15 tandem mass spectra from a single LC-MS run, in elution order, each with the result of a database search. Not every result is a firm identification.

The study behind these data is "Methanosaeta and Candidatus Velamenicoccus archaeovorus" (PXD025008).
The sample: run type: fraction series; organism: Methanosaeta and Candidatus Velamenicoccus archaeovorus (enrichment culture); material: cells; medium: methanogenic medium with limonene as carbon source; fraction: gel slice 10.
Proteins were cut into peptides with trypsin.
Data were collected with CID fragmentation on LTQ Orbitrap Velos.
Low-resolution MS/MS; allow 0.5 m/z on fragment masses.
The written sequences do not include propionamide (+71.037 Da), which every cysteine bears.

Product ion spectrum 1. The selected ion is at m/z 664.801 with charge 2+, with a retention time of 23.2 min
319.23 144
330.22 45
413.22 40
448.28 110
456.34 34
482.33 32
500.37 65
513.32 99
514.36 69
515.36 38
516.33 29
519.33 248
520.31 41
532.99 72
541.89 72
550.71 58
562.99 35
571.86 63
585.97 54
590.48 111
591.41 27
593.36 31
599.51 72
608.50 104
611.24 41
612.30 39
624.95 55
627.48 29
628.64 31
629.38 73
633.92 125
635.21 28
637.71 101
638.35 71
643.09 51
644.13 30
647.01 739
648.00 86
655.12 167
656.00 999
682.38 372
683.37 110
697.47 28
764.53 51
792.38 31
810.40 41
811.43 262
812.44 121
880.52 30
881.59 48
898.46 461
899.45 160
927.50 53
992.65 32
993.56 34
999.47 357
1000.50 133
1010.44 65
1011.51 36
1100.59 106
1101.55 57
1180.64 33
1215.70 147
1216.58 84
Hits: {"IN(deam)TTSEYAEGSR": "near certain"}
Share of listed intensity explained: 62%
Measured neutral mass: 1327.587 Da
Peak assignments: 319.23 is y3 | 448.28 is y4 | 519.33 is y5 | 682.38 is y6 | 811.43 is y7 | 898.46 is y8 | 999.47 is y9 | 1100.59 is y10 | 1215.70 is y11 | 608.50 is y11++ | 330.22 is b3 | 810.40 is b7 | 881.59 is b8 | 1010.44 is b9 | 880.52 is y8-H2O | 413.22 is b4-H2O | 629.38 is b6-H2O | 792.38 is b7-H2O | 993.56 is b9-NH3 | 656.00 is precursor-H2O++ | 520.31 is y5 isotope | 683.37 is y6 isotope | 812.44 is y7 isotope | 899.45 is y8 isotope | 1000.50 is y9 isotope | 1011.51 is b9 isotope | 1101.55 is y10 isotope | 1216.58 is y11 isotope

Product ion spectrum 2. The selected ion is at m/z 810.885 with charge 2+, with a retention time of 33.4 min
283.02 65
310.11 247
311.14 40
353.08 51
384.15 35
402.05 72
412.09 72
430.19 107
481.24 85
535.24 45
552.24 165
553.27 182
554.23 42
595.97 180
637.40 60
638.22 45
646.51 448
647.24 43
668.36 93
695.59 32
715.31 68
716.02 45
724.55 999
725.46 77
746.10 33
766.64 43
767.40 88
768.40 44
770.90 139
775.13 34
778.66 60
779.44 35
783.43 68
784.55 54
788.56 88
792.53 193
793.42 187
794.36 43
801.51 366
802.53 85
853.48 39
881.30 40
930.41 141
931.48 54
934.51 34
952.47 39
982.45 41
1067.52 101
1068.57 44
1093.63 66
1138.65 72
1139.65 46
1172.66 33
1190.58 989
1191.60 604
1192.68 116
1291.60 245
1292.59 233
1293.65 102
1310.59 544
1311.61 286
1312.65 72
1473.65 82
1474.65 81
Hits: {"GDGVTPYYVDKDYK isolated at M+1": "near certain"}
Share of listed intensity explained: 71%
Measured neutral mass: 1619.755 Da (M+1 peak)
Peak assignments: 310.11 is y2 | 553.27 is y4 | 668.36 is y5 | 767.40 is y6 | 930.41 is y7 | 1093.63 is y8 | 1190.58 is y9 | 595.97 is y9++ | 1291.60 is y10 | 646.51 is y10++ | 724.55 is y12++ | 430.19 is b5 | 853.48 is b8 | 952.47 is b9 | 1067.52 is b10 | 1310.59 is b12 | 1473.65 is b13 | 535.24 is y4-H2O | 1172.66 is y9-H2O | 715.31 is y12-H2O++ | 412.09 is b5-H2O | 934.51 is b9-H2O | 801.51 is precursor-H2O++ | 554.23 is y4 isotope | 768.40 is y6 isotope | 931.48 is y7 isotope | 1068.57 is b10 isotope | 1191.60 is y9 isotope | 1311.61 is b12 isotope | 1474.65 is b13 isotope

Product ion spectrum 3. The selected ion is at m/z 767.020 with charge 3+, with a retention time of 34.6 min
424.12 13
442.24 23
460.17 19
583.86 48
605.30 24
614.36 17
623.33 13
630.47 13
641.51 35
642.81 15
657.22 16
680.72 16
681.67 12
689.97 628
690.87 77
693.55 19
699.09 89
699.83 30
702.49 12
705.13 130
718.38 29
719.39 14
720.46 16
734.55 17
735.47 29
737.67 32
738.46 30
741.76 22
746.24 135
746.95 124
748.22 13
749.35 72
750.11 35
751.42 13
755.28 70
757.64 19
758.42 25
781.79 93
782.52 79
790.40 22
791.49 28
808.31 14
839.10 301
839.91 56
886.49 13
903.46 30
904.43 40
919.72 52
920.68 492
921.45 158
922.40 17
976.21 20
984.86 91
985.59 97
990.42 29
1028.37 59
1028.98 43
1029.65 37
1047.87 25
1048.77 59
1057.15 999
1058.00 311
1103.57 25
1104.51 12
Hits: {"SVGSEYNALPN(deam)AEEKQNYER": "likely", "SVGSEYNALPNAEEKQN(deam)YER": "long shot", "SVGSEYNALPNAEEKQ(deam)NYER": "long shot"}
Measured neutral mass: 2298.038 Da
Peak assignments (top candidate): 641.51 is y10++ | 689.97 is y11++ | 746.24 is y12++ | 781.79 is y13++ | 839.10 is y14++ | 920.68 is y15++ | 984.86 is y16++ | 1028.37 is y17++ | 1057.15 is y18++ | 705.13 is y18+++ | 699.09 is y18-H2O+++ | 442.24 is b5-H2O | 605.30 is b6-H2O | 790.40 is b8-H2O | 903.46 is b9-H2O | 904.43 is b9-NH3

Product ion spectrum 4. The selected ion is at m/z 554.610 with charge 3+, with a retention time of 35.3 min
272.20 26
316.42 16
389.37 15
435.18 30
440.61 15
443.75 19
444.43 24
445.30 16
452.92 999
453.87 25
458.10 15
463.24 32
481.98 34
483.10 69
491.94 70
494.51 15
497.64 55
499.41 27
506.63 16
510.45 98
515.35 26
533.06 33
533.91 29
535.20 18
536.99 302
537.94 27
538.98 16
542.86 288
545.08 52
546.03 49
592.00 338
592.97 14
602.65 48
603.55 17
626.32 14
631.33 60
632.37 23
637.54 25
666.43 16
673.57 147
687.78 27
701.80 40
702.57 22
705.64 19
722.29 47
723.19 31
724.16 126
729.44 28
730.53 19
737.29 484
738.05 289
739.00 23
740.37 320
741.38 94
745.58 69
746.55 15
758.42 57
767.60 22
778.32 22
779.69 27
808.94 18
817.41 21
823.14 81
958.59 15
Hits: {"VSVTAGASGLDAPM(ox)DPR isolated at M+2": "near certain"}
Share of listed intensity explained: 16%
Measured neutral mass: 1660.808 Da (M+2 peak)
Peak assignments: 272.20 is y2 | 631.33 is y5 | 817.41 is y7 | 687.78 is y14++ | 737.29 is y15++ | 673.57 is b8 | 632.37 is y5 isotope

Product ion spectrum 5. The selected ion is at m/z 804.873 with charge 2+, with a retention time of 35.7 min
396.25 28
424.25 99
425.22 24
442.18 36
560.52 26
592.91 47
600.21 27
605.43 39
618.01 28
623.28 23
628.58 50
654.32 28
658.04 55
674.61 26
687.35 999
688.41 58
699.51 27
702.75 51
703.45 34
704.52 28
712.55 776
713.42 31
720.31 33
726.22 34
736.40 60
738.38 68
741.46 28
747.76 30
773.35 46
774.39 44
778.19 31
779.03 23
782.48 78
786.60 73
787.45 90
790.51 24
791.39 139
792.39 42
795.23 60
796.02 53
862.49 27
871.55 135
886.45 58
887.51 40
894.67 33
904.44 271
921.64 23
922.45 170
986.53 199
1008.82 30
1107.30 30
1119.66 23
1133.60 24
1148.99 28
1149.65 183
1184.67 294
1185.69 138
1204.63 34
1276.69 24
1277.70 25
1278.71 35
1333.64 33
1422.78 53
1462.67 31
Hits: {"SVGSEYN(deam)ALPNAEEK": "near certain"}
Share of listed intensity explained: 49%
Measured neutral mass: 1607.731 Da
Peak assignments: 687.35 is y6 | 871.55 is y8 | 986.53 is y9 | 1149.65 is y10 | 1278.71 is y11 | 1422.78 is y13 | 623.28 is b6 | 738.38 is b7 | 922.45 is b9 | 1133.60 is b11 | 1204.63 is b12 | 1333.64 is b13 | 1462.67 is b14 | 782.48 is y7-H2O | 442.18 is b5-H2O | 605.43 is b6-H2O | 720.31 is b7-H2O | 791.39 is b8-H2O | 904.44 is b9-H2O | 688.41 is y6 isotope

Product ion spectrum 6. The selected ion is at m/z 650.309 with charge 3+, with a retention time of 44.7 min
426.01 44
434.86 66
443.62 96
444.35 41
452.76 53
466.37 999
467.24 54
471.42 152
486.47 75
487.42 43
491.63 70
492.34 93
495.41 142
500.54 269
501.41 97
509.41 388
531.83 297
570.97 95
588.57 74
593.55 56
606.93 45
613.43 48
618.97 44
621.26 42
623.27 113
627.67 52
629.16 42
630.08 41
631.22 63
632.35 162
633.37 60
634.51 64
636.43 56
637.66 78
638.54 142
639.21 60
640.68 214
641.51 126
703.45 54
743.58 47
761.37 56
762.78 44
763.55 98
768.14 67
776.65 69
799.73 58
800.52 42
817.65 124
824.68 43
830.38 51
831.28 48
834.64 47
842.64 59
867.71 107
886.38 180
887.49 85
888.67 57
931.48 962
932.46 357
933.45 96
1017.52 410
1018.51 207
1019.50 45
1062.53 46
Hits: {"WQKNESLMPADPAMMAK isolated at M+1": "near certain"}
Share of listed intensity explained: 54%
Measured neutral mass: 1947.905 Da (M+1 peak)
Peak assignments: 763.55 is y7 | 931.48 is y9 | 466.37 is y9++ | 1062.53 is y10 | 531.83 is y10++ | 817.65 is y15++ | 886.38 is b7 | 1017.52 is b8 | 509.41 is b8++ | 500.54 is b8-H2O++ | 887.49 is b7 isotope | 932.46 is y9 isotope | 1018.51 is b8 isotope

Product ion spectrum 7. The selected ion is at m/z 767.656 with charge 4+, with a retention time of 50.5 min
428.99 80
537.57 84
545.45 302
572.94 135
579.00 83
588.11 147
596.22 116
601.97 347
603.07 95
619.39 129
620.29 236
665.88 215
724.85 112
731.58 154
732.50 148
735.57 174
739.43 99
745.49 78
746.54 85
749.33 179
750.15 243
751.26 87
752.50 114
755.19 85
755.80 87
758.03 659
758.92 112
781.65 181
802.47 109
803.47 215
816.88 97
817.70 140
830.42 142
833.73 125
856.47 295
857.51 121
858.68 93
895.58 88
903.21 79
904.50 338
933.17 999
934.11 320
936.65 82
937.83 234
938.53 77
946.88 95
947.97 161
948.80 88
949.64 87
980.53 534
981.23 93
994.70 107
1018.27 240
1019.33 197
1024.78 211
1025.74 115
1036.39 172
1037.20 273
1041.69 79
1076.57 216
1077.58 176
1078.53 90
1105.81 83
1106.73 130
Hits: {"KPMPDIAAAHGIPYVATASVGYPQDIQKK isolated at M+1": "very likely"}
Share of listed intensity explained: 37%
Measured neutral mass: 3066.595 Da (M+1 peak)
Peak assignments: 856.47 is y7 | 1076.57 is y9 | 933.17 is y17++ | 1018.27 is y19++ | 904.50 is y26+++ | 895.58 is b9 | 545.45 is b11++ | 601.97 is b12++ | 781.65 is b15++ | 816.88 is b16++ | 903.21 is b18++ | 1024.78 is b21++ | 980.53 is y28+++ or y18-H2O++ | 857.51 is y7 isotope | 1077.58 is y9 isotope

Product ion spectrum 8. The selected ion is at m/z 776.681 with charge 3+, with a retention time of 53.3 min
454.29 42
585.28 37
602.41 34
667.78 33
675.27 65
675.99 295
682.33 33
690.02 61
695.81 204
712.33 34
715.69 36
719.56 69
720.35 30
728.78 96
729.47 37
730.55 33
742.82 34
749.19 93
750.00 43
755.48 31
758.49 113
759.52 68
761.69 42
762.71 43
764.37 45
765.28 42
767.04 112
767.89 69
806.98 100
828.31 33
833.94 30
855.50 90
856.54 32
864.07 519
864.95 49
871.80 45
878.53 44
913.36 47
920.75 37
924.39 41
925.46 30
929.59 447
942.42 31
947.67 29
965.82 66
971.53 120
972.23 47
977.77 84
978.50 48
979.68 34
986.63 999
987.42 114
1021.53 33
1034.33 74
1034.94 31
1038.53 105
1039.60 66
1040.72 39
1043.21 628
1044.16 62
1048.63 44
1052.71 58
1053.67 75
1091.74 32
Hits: {"SGVLNMNDYDGNGYYFN(deam)AGKK": "likely", "SGVLNMNDYDGN(deam)GYYFNAGKK": "long shot"}
Measured neutral mass: 2327.021 Da
Peak assignments (top candidate): 1048.63 is y9 | 749.19 is y13++ | 806.98 is y14++ | 864.07 is y15++ | 929.59 is y16++ | 986.63 is y17++ | 1043.21 is y18++ | 695.81 is y18+++ | 728.78 is y19+++ | 602.41 is b6

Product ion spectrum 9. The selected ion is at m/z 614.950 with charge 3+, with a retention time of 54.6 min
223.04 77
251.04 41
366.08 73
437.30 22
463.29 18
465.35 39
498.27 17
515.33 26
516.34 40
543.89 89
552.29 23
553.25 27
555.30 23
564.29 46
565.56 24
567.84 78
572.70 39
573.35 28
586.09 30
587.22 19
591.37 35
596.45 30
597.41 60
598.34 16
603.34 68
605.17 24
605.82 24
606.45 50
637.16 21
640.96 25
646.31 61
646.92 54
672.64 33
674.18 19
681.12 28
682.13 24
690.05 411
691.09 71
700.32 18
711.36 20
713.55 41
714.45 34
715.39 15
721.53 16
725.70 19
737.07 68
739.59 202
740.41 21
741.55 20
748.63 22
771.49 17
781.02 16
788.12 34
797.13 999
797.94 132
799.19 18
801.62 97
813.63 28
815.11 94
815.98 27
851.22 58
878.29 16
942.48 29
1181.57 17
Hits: {"SYDVSFINFN(deam)GTNAHR": "likely", "SYDVSFIN(deam)FNGTNAHR": "long shot", "SYDVSFINFNGTN(deam)AHR": "long shot"}
Measured neutral mass: 1841.828 Da
Peak assignments (top candidate): 516.34 is y9++ | 572.70 is y10++ | 646.31 is y11++ | 690.05 is y12++ | 739.59 is y13++ | 797.13 is y14++ | 251.04 is b2 | 366.08 is b3 | 465.35 is b4 | 552.29 is b5 | 223.04 is a2

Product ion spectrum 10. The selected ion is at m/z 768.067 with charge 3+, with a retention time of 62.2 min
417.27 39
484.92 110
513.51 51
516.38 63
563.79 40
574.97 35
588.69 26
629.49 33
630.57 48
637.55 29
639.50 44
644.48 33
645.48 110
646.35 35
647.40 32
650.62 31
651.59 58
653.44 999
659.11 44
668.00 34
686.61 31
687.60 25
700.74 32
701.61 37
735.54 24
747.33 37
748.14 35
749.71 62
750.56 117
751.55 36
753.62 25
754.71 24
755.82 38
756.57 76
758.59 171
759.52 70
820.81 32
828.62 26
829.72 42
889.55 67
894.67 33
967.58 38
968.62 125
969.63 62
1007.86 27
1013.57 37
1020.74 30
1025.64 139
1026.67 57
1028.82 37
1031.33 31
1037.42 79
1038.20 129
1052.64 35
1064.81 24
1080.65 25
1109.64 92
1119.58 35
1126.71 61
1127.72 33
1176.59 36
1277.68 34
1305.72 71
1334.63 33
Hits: {"VEN(deam)GKVVDGNYTGPILEEVIR": "likely", "VENGKVVDGN(deam)YTGPILEEVIR": "long shot"}
Measured neutral mass: 2301.179 Da
Peak assignments (top candidate): 516.38 is y4 | 758.59 is y6 | 968.62 is y8 | 484.92 is y8++ | 1025.64 is y9 | 1126.71 is y10 | 653.44 is y18+++ | 1013.57 is b10 | 1176.59 is b11 | 1277.68 is b12 | 639.50 is b12++ | 1334.63 is b13 | 668.00 is b13++ | 1109.64 is y10-NH3 | 645.48 is y5 or y11++ | 759.52 is y6 isotope | 969.63 is y8 isotope | 1026.67 is y9 isotope | 1127.72 is y10 isotope

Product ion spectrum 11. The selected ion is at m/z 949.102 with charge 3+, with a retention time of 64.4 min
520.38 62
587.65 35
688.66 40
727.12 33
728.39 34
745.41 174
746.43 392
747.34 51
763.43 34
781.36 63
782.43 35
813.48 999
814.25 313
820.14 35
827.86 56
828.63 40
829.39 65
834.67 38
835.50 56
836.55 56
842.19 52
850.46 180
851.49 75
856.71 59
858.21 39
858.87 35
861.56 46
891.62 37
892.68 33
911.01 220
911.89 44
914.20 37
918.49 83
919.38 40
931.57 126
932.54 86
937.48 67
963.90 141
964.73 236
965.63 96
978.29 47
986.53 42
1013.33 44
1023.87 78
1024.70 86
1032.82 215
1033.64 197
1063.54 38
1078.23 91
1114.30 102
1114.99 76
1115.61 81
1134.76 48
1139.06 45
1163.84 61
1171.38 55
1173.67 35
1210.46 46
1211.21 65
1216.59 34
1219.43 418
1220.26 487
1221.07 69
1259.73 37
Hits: {"DYEPLYHPDYVFDQVEQ(deam)ADKTGSK": "toss-up", "DYEPLYHPDYVFDQ(deam)VEQADKTGSK": "long shot"}
Measured neutral mass: 2844.284 Da
Peak assignments (top candidate): 520.38 is y5 | 835.50 is y8 | 1063.54 is y10 | 964.73 is y17++ | 1032.82 is y18++ | 1114.30 is y19++ | 1219.43 is y21++ | 813.48 is y21+++ | 911.01 is y23+++ | 781.36 is b6 | 918.49 is b7 | 827.86 is b13++ | 782.43 is b6 isotope | 919.38 is b7 isotope

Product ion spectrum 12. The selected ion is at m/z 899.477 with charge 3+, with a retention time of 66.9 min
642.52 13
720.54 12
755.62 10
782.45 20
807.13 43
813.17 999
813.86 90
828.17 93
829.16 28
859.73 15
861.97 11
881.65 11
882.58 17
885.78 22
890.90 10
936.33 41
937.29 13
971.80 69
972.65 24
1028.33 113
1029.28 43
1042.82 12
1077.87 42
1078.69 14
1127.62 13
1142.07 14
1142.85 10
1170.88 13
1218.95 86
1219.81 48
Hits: {"LFPGQVIATDPGIEN(deam)GEDVLIVDRK": "likely"}
Measured neutral mass: 2695.409 Da
Peak assignments: 828.17 is y15++ | 885.78 is y16++ | 936.33 is y17++ | 971.80 is y18++ | 1028.33 is y19++ | 1077.87 is y20++ | 1218.95 is y23++ | 813.17 is y23+++

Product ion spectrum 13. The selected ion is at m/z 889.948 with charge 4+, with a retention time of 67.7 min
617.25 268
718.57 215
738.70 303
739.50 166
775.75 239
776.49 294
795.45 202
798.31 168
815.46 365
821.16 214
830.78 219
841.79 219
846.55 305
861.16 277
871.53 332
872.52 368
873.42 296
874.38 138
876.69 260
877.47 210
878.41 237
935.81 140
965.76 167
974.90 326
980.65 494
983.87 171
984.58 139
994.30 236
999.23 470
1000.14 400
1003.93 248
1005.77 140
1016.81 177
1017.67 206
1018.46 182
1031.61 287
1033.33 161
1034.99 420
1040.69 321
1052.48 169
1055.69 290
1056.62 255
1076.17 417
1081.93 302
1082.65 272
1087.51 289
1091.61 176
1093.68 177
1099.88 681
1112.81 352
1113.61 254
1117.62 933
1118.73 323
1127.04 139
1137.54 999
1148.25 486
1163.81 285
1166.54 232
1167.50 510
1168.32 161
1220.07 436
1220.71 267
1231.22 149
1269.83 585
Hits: {"AMQDLGFEKGDANVLALTDAGHAIVDGQTSQAAIK isolated at M+1": "very likely"}
Share of listed intensity explained: 36%
Measured neutral mass: 3555.763 Da (M+1 peak)
Peak assignments: 617.25 is y6 | 718.57 is y7 | 846.55 is y8 | 1117.62 is y11 | 841.79 is y17++ | 983.87 is y20++ | 1040.69 is y21++ | 795.45 is b15++ | 1163.81 is b23++ | 1220.07 is b24++ | 1269.83 is b25++ | 980.65 is b29+++ | 1099.88 is b33+++ | 1137.54 is b34+++ | 1076.17 is y32+++ or b32+++ | 1118.73 is y11 isotope

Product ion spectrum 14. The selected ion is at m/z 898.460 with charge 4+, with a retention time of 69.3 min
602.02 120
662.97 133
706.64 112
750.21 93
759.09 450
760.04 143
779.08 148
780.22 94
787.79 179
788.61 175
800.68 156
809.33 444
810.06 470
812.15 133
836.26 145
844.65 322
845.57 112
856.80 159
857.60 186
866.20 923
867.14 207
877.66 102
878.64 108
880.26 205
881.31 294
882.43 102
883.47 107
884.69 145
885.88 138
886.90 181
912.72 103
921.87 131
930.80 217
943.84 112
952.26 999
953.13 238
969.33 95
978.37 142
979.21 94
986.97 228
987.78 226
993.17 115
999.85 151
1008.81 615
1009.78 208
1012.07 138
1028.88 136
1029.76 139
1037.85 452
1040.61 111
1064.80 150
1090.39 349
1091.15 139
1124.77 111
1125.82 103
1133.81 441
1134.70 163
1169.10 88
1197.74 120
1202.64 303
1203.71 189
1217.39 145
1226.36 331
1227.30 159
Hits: {"LRNEGVLEEVGGASYLTALTNTVPTAANVSHYSR isolated at M+1": "likely", "LRNEGVLEEVGGASYLTALTN(deam)TVPTAANVSHYSR": "long shot", "LRNEGVLEEVGGASYLTALTNTVPTAAN(deam)VSHYSR": "long shot"}
Measured neutral mass: 3589.811 Da (M+1 peak)
Peak assignments (top candidate): 1202.64 is y11 | 759.09 is y14++ | 809.33 is y15++ | 866.20 is y16++ | 952.26 is y18++ | 1008.81 is y19++ | 1090.39 is y20++ | 1133.81 is y21++ | 1169.10 is y22++ | 1197.74 is y23++ | 1226.36 is y24++ | 1040.61 is b9 | 662.97 is b13++ | 706.64 is b14++ | 844.65 is b16++ | 986.97 is b19++ | 1037.85 is b20++ | 1203.71 is y11 isotope

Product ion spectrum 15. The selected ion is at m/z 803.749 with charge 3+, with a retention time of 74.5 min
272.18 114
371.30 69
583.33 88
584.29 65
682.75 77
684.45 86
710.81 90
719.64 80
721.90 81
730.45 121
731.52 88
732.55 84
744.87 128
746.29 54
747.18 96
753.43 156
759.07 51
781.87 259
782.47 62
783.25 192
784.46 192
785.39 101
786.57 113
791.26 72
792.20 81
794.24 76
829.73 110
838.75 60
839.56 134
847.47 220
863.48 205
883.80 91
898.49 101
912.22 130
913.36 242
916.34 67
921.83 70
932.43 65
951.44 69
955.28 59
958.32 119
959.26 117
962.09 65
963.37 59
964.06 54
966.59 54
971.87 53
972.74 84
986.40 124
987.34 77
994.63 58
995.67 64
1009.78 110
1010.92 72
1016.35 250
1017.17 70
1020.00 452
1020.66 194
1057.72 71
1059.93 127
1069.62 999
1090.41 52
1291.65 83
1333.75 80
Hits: {"LAVETGLYPIFEYEN(deam)GQLVPR": "very likely"}
Share of listed intensity explained: 40%
Measured neutral mass: 2408.225 Da
Peak assignments: 272.18 is y2 | 371.30 is y3 | 784.46 is y7 | 913.36 is y8 | 781.87 is y13++ | 863.48 is y14++ | 684.45 is b7 | 847.47 is b8 | 1057.72 is b10 | 1333.75 is b12 | 1020.00 is b18++ | 1069.62 is b19++ | 785.39 is y7 isotope